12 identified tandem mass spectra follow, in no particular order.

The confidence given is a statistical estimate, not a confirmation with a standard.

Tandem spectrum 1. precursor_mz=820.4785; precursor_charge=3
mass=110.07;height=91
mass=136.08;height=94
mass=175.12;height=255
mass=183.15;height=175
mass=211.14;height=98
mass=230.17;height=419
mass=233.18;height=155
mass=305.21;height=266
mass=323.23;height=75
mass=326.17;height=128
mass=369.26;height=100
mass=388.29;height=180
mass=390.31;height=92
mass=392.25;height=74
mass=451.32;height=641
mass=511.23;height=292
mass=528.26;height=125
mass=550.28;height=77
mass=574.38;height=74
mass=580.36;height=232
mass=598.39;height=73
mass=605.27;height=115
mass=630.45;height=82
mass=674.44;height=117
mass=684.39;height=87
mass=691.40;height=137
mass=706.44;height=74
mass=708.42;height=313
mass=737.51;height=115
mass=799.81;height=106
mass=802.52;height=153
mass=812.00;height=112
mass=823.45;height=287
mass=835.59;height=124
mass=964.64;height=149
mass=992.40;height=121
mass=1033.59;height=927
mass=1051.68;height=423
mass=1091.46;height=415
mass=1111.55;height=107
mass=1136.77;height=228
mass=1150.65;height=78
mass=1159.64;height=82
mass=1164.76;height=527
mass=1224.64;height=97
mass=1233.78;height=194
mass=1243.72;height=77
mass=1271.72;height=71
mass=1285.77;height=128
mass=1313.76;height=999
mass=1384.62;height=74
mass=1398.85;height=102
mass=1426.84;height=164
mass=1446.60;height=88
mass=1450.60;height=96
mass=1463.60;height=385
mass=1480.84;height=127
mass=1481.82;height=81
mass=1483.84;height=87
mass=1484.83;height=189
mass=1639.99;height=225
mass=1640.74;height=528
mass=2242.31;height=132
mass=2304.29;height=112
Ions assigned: y1 = 451.32 | y2 = 580.36 | y3 = 708.42 | y4 = 823.45 | y6 = 1033.59 | b1 = 737.51 | b1++ = 369.26 | b3 = 964.64 | b4 = 1051.68 | b5 = 1164.76 | b6 = 1313.76 | b7 = 1426.84 | y3-NH3 = 691.40 | a5 = 1136.77 | a6 = 1285.77 | a7 = 1398.85 | PLD internal = 326.17 | cleaved tag = 305.21
Call: [+304.2071]-K[+304.2071]VQSLC[+45.9877]IPLDQEK[+304.2071] (confidence 0.90)

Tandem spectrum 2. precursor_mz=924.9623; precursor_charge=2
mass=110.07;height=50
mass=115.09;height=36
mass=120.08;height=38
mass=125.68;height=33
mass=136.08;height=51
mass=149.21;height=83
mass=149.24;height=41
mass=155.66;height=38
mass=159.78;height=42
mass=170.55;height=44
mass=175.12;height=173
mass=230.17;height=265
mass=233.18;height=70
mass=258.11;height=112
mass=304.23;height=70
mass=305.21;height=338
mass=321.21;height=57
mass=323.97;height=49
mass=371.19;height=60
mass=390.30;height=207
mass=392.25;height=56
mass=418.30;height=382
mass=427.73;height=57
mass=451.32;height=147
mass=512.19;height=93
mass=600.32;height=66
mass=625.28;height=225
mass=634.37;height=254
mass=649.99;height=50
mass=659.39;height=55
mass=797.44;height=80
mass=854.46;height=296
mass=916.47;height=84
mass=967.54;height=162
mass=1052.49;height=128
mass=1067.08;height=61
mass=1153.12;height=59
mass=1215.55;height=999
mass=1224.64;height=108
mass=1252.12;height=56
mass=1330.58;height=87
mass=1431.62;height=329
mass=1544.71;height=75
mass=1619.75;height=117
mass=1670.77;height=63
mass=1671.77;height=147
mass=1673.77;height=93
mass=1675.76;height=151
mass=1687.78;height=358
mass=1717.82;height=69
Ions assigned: y1 = 175.12 | y4 = 512.19 | y5 = 625.28 | y9 = 1052.49 | y10 = 1215.55 | y11 = 1330.58 | y12 = 1431.62 | b1 = 418.30 | b3 = 634.37 | b4 = 797.44 | b5 = 854.46 | b6 = 967.54 | b8 = 1224.64 | a1 = 390.30 | QE internal = 258.11 | LQE internal = 371.19 | Y immonium = 136.08 | cleaved tag = 305.21
Call: [+304.2071]-LTDYGLQEISTC[+45.9877]R (confidence 0.90)

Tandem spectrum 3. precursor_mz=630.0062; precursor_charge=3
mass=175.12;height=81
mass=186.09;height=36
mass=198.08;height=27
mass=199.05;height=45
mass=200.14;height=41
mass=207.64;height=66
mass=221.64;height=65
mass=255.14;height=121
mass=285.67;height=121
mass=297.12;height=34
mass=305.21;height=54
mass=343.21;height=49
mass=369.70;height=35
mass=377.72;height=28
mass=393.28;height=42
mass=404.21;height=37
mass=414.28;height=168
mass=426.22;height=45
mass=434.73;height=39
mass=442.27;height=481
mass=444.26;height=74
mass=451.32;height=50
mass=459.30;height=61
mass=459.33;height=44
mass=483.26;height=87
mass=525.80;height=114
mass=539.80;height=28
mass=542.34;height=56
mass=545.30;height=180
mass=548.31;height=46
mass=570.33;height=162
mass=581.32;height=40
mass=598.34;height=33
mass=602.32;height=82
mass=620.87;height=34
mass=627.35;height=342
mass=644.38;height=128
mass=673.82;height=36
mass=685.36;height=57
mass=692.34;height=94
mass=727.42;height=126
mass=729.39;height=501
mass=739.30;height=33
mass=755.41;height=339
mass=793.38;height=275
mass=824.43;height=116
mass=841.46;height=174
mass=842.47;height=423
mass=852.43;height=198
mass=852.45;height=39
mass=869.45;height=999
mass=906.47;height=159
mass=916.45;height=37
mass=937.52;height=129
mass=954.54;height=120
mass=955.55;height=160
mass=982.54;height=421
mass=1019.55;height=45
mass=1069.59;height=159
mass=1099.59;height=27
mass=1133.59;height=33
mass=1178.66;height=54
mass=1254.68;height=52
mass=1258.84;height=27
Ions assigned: y1 = 175.12 | y3 = 343.21 | y4 = 444.26 | y5 = 545.30 | y6 = 692.34 | y7 = 793.38 | y8 = 906.47 | y9 = 1019.55 | y10 = 1133.59 | b1 = 442.27 | b1++ = 221.64 | b2 = 570.33 | b2++ = 285.67 | b3 = 627.35 | b4 = 755.41 | b5 = 869.45 | b6 = 982.54 | b7++ = 548.31 | y2-NH3 = 255.14 | y7-CH4SO = 729.39 | y8-CH4SO = 842.47 | y9-CH4SO = 955.55 | y10-CH4SO = 1069.59 | y12-CH4SO = 1254.68 | b4-NH3++ = 369.70 | b5-NH3 = 852.43 | b5-H2O++ = 426.22 | b6-NH3++ = 483.26 | b7-NH3++ = 539.80 | b8-H2O = 1178.66 | a1 = 414.28 | a2 = 542.34 | a4 = 727.42 | a5 = 841.46 | a6 = 954.54 | QG internal = 186.09 | cleaved tag = 305.21
Call: [TMTpro]-HQGQNLLTM[Oxidation]TTAPR (confidence 0.99)
Bond coverage: 12 of 13

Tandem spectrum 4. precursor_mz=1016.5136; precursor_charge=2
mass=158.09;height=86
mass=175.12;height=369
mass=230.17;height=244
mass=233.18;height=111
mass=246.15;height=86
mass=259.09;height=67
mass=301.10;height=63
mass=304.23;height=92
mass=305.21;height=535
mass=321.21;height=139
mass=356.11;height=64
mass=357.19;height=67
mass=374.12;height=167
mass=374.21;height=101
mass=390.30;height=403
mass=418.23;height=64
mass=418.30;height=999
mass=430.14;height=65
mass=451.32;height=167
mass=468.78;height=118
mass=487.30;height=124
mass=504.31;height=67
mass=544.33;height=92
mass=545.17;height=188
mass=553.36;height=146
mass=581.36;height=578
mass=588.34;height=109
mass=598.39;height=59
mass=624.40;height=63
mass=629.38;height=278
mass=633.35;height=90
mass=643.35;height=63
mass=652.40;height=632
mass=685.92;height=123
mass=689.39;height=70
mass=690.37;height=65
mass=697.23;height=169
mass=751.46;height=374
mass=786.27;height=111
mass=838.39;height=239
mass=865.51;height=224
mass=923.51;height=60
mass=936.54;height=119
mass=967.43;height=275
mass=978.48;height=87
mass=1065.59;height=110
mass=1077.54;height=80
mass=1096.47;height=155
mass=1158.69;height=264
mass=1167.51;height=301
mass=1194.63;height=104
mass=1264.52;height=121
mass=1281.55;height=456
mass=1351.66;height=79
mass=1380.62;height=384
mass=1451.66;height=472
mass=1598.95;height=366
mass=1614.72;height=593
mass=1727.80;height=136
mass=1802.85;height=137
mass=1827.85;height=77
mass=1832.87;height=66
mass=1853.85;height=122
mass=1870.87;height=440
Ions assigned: y1 = 175.12 | y2 = 246.15 | y3 = 374.21 | y4 = 487.30 | y5 = 588.34 | y6 = 689.39 | y7 = 838.39 | y8 = 967.43 | y9 = 1096.47 | y10 = 1167.51 | y11 = 1281.55 | y12 = 1380.62 | y13 = 1451.66 | y14 = 1614.72 | b1 = 418.30 | b2 = 581.36 | b3 = 652.40 | b4 = 751.46 | b5 = 865.51 | b6 = 936.54 | b7 = 1065.59 | b8 = 1194.63 | y1-NH3 = 158.09 | y3-NH3 = 357.19 | y11-NH3 = 1264.52 | a1 = 390.30 | a2 = 553.36 | a3 = 624.40 | EE internal = 259.09 | cleaved tag = 305.21
Call: [+304.2071]-LYAVNAEEC[+45.9877]TTLQAR (confidence 0.90)

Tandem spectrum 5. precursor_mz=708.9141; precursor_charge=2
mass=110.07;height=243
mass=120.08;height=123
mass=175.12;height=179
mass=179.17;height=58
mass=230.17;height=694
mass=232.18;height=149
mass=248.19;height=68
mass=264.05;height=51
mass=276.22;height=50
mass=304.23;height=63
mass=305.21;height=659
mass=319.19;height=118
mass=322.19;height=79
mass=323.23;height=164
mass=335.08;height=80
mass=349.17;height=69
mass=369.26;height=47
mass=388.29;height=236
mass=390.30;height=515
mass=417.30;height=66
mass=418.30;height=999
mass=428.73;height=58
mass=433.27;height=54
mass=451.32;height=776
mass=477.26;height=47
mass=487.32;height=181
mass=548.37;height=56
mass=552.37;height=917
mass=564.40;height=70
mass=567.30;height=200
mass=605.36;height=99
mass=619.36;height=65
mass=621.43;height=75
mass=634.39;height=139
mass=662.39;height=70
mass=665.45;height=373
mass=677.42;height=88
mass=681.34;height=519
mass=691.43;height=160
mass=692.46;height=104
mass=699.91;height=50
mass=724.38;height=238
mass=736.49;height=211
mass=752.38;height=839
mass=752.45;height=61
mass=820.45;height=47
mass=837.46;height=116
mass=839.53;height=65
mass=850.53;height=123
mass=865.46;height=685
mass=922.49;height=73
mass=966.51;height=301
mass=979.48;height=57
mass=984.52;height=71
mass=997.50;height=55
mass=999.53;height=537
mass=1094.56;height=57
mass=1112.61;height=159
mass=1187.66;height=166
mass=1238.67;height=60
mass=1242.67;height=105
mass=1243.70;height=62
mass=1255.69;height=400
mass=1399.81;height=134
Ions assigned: y1 = 451.32 | y2 = 552.37 | y3 = 665.45 | y4 = 736.49 | y5 = 850.53 | y6 = 999.53 | b1 = 418.30 | b2 = 567.30 | b3 = 681.34 | b4 = 752.38 | b5 = 865.46 | b6 = 966.51 | a1 = 390.30 | a4 = 724.38 | a5 = 837.46 | parent-H2O++ = 699.91 | C[+45.9877]N internal = 264.05 | C[+45.9877]NA internal = 335.08 | cleaved tag = 305.21
Call: [+304.2071]-IC[+45.9877]NAITK[+304.2071] (confidence 0.90)

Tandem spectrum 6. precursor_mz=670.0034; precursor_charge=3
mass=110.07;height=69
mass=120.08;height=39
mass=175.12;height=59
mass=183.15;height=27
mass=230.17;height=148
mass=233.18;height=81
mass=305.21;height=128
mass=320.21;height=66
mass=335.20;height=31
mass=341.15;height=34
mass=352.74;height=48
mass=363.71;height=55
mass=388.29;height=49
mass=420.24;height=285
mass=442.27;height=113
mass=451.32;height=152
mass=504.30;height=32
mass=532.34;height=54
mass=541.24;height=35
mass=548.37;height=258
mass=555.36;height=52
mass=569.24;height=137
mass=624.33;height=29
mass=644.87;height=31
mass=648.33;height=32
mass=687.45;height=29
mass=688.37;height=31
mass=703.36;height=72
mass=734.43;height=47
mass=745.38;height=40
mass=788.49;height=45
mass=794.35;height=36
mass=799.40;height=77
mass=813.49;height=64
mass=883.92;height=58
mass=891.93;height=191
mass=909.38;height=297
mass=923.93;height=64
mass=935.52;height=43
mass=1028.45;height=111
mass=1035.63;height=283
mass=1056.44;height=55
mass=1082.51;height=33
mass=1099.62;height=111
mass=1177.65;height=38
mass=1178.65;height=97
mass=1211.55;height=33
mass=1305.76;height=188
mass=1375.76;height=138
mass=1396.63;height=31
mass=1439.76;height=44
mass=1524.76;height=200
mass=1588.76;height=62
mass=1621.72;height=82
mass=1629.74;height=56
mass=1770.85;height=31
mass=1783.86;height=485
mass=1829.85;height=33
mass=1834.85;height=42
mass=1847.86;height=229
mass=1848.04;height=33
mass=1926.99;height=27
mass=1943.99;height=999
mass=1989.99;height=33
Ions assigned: y1 = 451.32 | y2 = 548.37 | y3++ = 352.74 | y6 = 1099.62 | y9 = 1439.76 | y10 = 1588.76 | b1 = 420.24 | b2 = 569.24 | b4 = 794.35 | b5 = 909.38 | b6 = 1056.44 | y3-NH3 = 687.45 | y4-NH3 = 788.49 | y5-NH3 = 935.52 | y6-CH4SO = 1035.63 | y9-CH4SO = 1375.76 | y10-CH4SO = 1524.76 | b9-CH4SO = 1396.63 | a2 = 541.24 | a6 = 1028.45 | PQD internal = 341.15 | F immonium = 120.08 | cleaved tag = 305.21
Call: [+304.2071]-DC[+45.9877]PQDFM[+15.9949]TRPK[+304.2071] (confidence 0.90)

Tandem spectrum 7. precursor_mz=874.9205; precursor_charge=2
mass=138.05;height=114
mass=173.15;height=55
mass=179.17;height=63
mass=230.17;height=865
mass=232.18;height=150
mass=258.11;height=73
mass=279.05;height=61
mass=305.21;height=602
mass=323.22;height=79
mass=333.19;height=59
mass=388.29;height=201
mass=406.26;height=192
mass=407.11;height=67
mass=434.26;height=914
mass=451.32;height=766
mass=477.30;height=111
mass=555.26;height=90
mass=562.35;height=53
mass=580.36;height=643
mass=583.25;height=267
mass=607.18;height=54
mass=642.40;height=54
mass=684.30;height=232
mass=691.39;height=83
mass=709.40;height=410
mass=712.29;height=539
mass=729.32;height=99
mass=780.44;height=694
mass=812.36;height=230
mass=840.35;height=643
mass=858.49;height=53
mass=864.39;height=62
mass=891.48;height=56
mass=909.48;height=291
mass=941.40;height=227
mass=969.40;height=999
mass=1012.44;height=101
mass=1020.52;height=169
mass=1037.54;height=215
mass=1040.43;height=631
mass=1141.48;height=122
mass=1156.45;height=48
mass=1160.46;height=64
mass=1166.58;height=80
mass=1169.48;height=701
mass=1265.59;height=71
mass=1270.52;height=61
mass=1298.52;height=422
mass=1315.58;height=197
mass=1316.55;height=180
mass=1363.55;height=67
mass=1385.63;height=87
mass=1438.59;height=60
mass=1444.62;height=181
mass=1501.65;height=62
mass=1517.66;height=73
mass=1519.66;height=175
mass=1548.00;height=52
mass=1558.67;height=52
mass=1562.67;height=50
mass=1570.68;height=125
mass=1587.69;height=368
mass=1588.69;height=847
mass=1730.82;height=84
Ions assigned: y1 = 451.32 | y2 = 580.36 | y3 = 709.40 | y4 = 780.44 | y5 = 909.48 | y6 = 1037.54 | y7 = 1166.58 | y8 = 1315.58 | b1 = 434.26 | b2 = 583.25 | b3 = 712.29 | b4 = 840.35 | b5 = 969.40 | b6 = 1040.43 | b7 = 1169.48 | b8 = 1298.52 | y2-H2O = 562.35 | y3-H2O = 691.39 | y5-H2O = 891.48 | y6-NH3 = 1020.52 | a1 = 406.26 | a2 = 555.26 | a3 = 684.30 | a4 = 812.36 | a5 = 941.40 | a6 = 1012.44 | a7 = 1141.48 | a8 = 1270.52 | EQ internal = 258.11 | C[+45.9877]E internal = 279.05 | C[+45.9877]EQ internal = 407.11 | cleaved tag = 305.21
Call: [+304.2071]-EC[+45.9877]EQEAEEK[+304.2071] (confidence 0.90)

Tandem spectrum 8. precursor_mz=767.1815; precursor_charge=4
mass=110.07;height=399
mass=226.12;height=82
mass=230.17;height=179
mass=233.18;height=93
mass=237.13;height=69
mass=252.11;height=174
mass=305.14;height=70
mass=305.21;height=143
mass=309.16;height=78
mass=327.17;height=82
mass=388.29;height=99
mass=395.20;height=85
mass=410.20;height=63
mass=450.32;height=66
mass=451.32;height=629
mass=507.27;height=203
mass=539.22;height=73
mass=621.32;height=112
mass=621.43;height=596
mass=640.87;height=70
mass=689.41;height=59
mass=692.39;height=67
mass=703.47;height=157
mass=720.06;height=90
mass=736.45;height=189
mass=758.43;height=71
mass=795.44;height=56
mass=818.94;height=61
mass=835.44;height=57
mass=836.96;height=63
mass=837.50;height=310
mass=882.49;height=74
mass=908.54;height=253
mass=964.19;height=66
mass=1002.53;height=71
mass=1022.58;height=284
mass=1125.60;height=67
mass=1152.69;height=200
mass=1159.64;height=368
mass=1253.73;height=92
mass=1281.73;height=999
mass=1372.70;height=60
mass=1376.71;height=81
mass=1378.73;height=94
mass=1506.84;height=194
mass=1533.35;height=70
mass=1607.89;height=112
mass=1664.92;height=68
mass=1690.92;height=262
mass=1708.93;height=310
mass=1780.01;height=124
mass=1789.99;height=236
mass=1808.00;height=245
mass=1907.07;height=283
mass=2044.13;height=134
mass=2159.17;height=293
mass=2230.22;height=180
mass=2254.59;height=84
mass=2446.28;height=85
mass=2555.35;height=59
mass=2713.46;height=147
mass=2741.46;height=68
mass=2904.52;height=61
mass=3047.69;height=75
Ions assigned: y1 = 451.32 | y3 = 621.43 | y4 = 736.45 | y5 = 837.50 | y6 = 908.54 | y7 = 1022.58 | y8 = 1159.64 | b2 = 507.27 | b4 = 621.32 | b6 = 1152.69 | b7 = 1281.73 | b9 = 1506.84 | b10 = 1607.89 | b11 = 1708.93 | b12 = 1808.00 | b13 = 1907.07 | b14 = 2044.13 | b15+++ = 720.06 | b10-H2O++ = 795.44 | b11-H2O = 1690.92 | b12-H2O = 1789.99 | a7 = 1253.73 | a12 = 1780.01 | parent++ = 1533.35 | PQ internal = 226.12 | VH internal = 237.13 | HN internal = 252.11 | PQT-H2O internal = 309.16 | PQT internal = 327.17 | H immonium = 110.07 | cleaved tag = 305.21
Call: [TMTpro]-SDGGVK[TMTpro]EPQTTVVHNATDGIK[TMTpro] (confidence 0.99)
Bond coverage: 15 of 20

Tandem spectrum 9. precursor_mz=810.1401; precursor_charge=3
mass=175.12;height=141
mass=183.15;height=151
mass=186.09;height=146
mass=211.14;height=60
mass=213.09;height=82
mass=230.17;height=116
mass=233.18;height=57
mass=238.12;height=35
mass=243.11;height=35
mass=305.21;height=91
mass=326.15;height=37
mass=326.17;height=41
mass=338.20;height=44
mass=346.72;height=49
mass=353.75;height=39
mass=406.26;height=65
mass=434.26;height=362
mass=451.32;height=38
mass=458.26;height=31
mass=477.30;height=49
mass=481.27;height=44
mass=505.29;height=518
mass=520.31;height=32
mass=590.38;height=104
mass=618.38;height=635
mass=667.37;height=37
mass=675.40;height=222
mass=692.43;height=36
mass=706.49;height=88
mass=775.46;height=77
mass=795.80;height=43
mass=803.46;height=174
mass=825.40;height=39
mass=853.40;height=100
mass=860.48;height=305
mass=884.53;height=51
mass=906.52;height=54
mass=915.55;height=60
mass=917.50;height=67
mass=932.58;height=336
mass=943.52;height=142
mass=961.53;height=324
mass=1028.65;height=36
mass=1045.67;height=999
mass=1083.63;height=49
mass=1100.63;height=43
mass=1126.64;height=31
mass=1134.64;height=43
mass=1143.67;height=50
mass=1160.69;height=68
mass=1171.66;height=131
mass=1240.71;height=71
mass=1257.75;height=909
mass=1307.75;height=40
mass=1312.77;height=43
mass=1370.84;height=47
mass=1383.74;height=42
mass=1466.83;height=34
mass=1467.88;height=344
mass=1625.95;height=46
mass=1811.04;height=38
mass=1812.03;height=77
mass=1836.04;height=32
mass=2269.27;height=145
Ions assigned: y1 = 175.12 | y3 = 706.49 | y3++ = 353.75 | y5 = 932.58 | y6 = 1045.67 | y7 = 1160.69 | y8 = 1257.75 | y9 = 1370.84 | y10 = 1467.88 | y12 = 1625.95 | y14 = 1811.04 | b1 = 434.26 | b2 = 505.29 | b3 = 618.38 | b4 = 675.40 | b5 = 803.46 | b6 = 860.48 | b7 = 961.53 | b9 = 1171.66 | b11 = 1383.74 | y5-NH3 = 915.55 | y6-NH3 = 1028.65 | y7-NH3 = 1143.67 | y8-NH3 = 1240.71 | b7-H2O = 943.52 | a1 = 406.26 | a2 = 477.30 | a3 = 590.38 | a5 = 775.46 | PI-CO internal = 183.15 | GQ internal = 186.09 | PI internal = 211.14 | PD internal = 213.09 | GQG internal = 243.11 | IPD internal = 326.17 | cleaved tag = 305.21 | y14 M+1 = 1812.03
Call: [TMTpro]-EAIGQGTPIPDLPEVK[TMTpro]R (confidence 0.99)
Bond coverage: 14 of 16

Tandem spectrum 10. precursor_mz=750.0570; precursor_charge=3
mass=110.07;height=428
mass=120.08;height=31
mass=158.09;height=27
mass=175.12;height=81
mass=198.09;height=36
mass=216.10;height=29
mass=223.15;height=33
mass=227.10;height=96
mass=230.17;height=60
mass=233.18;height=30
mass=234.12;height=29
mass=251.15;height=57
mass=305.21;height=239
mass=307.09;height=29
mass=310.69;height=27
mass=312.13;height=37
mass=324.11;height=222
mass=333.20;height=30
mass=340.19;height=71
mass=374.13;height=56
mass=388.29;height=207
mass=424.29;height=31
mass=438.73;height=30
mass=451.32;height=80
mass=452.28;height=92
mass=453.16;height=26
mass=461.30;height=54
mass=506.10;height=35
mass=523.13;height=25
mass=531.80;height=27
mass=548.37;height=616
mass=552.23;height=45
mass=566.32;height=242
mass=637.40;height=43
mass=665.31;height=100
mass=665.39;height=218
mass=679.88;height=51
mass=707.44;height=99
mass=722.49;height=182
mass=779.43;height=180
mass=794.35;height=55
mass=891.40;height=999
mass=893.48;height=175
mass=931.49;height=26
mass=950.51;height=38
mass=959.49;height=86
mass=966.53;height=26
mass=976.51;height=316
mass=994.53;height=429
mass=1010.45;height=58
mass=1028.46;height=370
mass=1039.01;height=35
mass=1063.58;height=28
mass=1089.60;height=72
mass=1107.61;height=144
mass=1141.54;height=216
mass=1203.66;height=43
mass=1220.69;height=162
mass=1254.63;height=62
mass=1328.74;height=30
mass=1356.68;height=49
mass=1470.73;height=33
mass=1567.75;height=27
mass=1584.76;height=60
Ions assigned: y1 = 175.12 | y2 = 324.11 | y3 = 453.16 | y4 = 552.23 | y5 = 665.31 | y6 = 794.35 | y7 = 891.40 | y8 = 1028.46 | y9 = 1141.54 | y10 = 1254.63 | b1 = 452.28 | b2 = 566.32 | b3 = 665.39 | b4 = 779.43 | b5 = 893.48 | b6 = 994.53 | b7 = 1107.61 | b8 = 1220.69 | y1-NH3 = 158.09 | y2-NH3 = 307.09 | y8-H2O = 1010.45 | b6-H2O = 976.51 | b7-H2O = 1089.60 | b8-NH3 = 1203.66 | a1 = 424.29 | a3 = 637.40 | a6 = 966.53 | NT-H2O internal = 198.09 | NT internal = 216.10 | LH-CO internal = 223.15 | PE internal = 227.10 | LH internal = 251.15 | PEI internal = 340.19 | H immonium = 110.07 | F immonium = 120.08 | cleaved tag = 305.21
Call: [+304.2071]-FNVNNTILHPEIVEC[+45.9877]R (confidence 0.90)

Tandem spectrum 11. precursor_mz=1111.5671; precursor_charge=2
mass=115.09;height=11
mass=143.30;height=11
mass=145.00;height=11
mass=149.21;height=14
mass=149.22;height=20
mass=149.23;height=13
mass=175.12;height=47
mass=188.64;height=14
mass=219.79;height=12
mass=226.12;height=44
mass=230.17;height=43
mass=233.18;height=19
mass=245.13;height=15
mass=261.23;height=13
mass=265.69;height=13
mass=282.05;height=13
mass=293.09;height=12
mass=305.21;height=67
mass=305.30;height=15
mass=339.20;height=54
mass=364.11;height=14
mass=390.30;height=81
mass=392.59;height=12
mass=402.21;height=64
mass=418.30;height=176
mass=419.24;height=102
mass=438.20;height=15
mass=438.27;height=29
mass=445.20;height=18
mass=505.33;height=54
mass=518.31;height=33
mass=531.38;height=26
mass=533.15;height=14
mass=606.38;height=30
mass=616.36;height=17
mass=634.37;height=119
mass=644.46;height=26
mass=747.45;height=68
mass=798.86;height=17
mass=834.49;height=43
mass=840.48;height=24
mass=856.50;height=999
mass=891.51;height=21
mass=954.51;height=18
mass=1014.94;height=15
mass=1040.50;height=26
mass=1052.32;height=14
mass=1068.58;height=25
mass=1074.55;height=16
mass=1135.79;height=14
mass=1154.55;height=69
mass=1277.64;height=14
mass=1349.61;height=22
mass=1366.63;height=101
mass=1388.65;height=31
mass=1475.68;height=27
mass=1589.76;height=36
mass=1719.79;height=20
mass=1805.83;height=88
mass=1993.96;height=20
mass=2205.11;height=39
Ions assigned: y1 = 175.12 | y3 = 419.24 | y4 = 518.31 | y7 = 856.50 | y9 = 1068.58 | y12 = 1388.65 | y13 = 1475.68 | b1 = 418.30 | b2 = 505.33 | b3 = 634.37 | b4 = 747.45 | b5 = 834.49 | b6 = 891.51 | b7 = 1040.50 | b8 = 1154.55 | b10 = 1366.63 | y3-NH3 = 402.21 | y8-NH3 = 954.51 | b3-H2O = 616.36 | b10-NH3 = 1349.61 | a1 = 390.30 | a3 = 606.38 | PQ internal = 226.12 | PF internal = 245.13 | PQI internal = 339.20 | PDPQ internal = 438.20 | PQIV internal = 438.27 | cleaved tag = 305.21
Call: [+304.2071]-ISELSGC[+45.9877]NPDPQIVPFR (confidence 0.90)

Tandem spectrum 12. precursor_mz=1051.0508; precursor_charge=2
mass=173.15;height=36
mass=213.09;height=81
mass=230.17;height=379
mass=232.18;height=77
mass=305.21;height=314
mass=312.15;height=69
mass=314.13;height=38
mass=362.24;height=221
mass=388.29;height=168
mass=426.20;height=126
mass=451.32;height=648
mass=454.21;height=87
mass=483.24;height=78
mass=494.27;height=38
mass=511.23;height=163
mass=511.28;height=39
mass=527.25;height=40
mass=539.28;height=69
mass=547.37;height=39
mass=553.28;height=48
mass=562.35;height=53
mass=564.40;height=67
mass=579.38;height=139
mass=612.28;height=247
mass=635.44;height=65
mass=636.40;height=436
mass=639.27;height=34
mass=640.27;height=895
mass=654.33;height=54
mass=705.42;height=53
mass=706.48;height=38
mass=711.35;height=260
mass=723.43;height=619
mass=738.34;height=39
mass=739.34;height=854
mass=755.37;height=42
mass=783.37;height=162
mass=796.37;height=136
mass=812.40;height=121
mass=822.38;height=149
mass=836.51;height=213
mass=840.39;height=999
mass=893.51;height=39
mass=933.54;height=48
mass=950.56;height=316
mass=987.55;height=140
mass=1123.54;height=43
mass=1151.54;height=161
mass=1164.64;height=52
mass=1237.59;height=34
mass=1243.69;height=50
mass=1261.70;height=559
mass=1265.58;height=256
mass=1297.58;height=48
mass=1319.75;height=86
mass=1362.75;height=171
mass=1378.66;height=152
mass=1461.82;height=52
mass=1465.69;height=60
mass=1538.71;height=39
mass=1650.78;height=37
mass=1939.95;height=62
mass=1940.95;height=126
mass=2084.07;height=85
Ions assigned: y1 = 451.32 | y2 = 579.38 | y3 = 636.40 | y4 = 723.43 | y5 = 836.51 | y6 = 950.56 | y8 = 1164.64 | y9 = 1261.70 | y10 = 1362.75 | y11 = 1461.82 | b1 = 362.24 | b2 = 511.23 | b3 = 640.27 | b4 = 739.34 | b5 = 840.39 | b8 = 1151.54 | b9 = 1265.58 | b10 = 1378.66 | b11 = 1465.69 | b13 = 1650.78 | y2-NH3 = 562.35 | y4-H2O = 705.42 | y6-NH3 = 933.54 | y9-H2O = 1243.69 | b5-H2O = 822.38 | a2 = 483.24 | a3 = 612.28 | a4 = 711.35 | a5 = 812.40 | a8 = 1123.54 | a9 = 1237.59 | PD internal = 213.09 | PDV internal = 312.15 | TPD internal = 314.13 | PDVN internal = 426.20 | PDVNI internal = 539.28 | cleaved tag = 305.21
Call: [+304.2071]-GC[+45.9877]EVTPDVNISGQK[+304.2071] (confidence 0.90)

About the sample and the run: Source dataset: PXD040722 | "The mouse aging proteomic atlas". The sample under study is from Mus musculus. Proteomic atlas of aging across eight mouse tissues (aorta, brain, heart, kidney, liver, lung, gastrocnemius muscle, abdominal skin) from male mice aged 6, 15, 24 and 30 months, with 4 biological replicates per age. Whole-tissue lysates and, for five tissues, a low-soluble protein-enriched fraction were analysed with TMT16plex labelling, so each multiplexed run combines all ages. Digestion protease: trypsin. The experiment used Orbitrap Fusion Lumos as its mass spectrometer.